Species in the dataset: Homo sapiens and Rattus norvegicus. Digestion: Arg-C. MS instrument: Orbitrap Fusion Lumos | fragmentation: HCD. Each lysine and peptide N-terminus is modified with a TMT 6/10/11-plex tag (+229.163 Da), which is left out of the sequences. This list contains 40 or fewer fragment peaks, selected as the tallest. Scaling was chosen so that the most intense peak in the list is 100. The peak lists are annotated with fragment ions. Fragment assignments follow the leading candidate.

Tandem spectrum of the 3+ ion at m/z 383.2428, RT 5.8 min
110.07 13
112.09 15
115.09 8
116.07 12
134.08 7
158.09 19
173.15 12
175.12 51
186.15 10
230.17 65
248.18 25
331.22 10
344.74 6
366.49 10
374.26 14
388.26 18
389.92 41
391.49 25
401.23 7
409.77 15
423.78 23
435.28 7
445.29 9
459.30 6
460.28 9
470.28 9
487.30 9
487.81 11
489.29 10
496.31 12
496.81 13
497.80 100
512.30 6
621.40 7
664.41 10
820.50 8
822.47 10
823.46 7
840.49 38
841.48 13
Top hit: none found
Observed mass: 1146.707 Da